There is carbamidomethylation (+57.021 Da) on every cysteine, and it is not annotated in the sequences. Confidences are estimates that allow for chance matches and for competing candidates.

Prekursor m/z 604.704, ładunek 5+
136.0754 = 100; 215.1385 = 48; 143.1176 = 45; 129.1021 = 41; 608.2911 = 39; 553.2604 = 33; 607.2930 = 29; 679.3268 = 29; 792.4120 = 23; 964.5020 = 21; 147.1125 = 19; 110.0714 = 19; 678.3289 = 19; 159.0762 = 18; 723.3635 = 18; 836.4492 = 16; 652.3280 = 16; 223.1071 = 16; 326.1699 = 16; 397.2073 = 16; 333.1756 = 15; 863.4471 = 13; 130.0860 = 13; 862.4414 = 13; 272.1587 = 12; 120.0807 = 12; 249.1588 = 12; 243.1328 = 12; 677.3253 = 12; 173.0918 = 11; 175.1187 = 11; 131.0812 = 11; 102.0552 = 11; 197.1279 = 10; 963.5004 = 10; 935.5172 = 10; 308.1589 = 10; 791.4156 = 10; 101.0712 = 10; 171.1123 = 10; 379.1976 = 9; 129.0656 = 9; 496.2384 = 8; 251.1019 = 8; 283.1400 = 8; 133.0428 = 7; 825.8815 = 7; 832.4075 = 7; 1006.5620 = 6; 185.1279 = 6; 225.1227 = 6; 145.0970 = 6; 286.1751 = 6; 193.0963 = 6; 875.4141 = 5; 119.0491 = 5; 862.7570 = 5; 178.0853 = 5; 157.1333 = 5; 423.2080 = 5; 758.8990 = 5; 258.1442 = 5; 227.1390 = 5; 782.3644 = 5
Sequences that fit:
1. TGIYSSTSCHKTPDKVNHAVLAVGYGEK: fairly high
Theoretical neutral mass: 3018.4869 Da; Share of listed intensity explained: 41%; Bonds covered: 11 of 27; Protein match: Pro-cathepsin H (CTSH, P09668); Organism: Homo sapiens
Fragment matches: 102.0552 immonium E, 110.0714 immonium H, 129.1021 y1-H2O, 130.0860 y1-NH3, 131.0812 a2, 133.0428 immonium C(cam), 136.0754 immonium Y, 147.1125 y1, 159.0762 b2, 258.1442 y2-H2O, 272.1587 b3, 333.1756 y3, 496.2384 y4, 553.2604 y5, 652.3280 y6, 723.3635 y7, 791.4156 y15-H2O²⁺, 836.4492 y8, 935.5172 y9, 1006.5620 y10

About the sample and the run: Sample species: Homo sapiens. Experimental condition: material: peripheral blood mononuclear cells; treatment: untreated control; extract: cytoplasmic proteins; method: LC-MS/MS, Q Exactive. The sample was digested using trypsin. Peptide fragmentation: HCD.